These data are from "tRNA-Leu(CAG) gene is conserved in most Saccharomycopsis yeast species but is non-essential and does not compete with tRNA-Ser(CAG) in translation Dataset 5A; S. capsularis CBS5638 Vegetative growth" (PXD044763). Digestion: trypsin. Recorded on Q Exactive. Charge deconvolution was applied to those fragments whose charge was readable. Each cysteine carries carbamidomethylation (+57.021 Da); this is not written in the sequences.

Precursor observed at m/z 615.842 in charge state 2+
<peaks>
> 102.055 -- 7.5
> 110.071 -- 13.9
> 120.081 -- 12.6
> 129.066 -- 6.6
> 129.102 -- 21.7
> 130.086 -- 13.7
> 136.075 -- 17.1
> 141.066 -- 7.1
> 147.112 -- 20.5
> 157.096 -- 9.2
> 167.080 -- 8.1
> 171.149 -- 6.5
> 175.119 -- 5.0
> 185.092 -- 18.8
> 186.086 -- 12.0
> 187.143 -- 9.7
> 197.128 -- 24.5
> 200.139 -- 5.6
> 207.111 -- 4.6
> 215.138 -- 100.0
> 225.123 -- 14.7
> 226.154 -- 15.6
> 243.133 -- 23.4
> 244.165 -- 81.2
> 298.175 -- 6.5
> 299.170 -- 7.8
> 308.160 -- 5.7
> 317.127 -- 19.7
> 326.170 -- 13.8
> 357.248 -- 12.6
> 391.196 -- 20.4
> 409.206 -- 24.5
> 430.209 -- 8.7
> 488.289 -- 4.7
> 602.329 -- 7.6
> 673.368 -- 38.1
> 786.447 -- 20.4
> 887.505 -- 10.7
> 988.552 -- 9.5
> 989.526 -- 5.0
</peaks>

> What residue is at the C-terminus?
It is lysine (K).

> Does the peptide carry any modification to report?
None.

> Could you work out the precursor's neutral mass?
Using (m/z − 1.00728) × 2, the mass is 1229.669 Da.

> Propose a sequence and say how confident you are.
{"ELTTLANMLPK": "very high"}

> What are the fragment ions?
102.06,a1
129.10,y1-H2O
130.09,y1-NH3
147.11,y1
186.09,int. AN
215.14,a2
225.12,b2-H2O
226.15,y2-H2O
243.13,b2
244.17,y2
299.17,int. LAN
317.13,int. ANM
326.17,b3-H2O
357.25,y3
430.21,int. LANM
488.29,y4
602.33,y5
673.37,y6
786.45,y7
887.51,y8
988.55,y9